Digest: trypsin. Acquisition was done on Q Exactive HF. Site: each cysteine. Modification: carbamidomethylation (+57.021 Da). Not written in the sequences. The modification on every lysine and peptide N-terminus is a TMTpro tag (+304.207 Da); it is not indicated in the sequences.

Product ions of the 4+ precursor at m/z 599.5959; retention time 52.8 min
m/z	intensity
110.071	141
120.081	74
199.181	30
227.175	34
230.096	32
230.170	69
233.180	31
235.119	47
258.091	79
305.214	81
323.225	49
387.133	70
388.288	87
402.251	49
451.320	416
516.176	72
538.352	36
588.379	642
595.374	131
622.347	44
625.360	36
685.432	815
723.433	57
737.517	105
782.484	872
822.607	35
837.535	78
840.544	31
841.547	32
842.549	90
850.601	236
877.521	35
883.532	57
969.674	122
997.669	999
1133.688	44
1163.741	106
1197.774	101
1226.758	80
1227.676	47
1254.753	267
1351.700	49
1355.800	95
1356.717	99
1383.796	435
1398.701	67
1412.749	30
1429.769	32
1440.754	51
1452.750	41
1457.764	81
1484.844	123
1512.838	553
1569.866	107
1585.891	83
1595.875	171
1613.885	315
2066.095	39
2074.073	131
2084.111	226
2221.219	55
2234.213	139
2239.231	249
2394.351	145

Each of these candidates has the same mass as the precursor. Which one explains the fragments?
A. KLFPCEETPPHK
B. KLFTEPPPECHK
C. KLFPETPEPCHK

Selected: A, KLFPCEETPPHK.

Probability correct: 0.99
Matched peaks: 997.669 = b3, 782.484 = y4, 685.432 = y3, 588.379 = y2, 1512.838 = b7, 1383.796 = b6, 451.320 = y1, 1613.885 = b8, 1254.753 = b5, 850.601 = b2, 1595.875 = b8-18, 110.071 = immonium H, 1484.844 = a7, 969.674 = a3, 737.517 = b1, 1355.800 = a6, 1585.891 = a8, 305.214 = intact tag, 1226.758 = a5, 258.091 = int. PC, 120.081 = immonium F, 516.176 = int. PCEE, 387.133 = int. PCE, 1398.701 = y9, 883.532 = y5, 235.119 = int. PH, 822.607 = a2, 230.096 = int. PC-28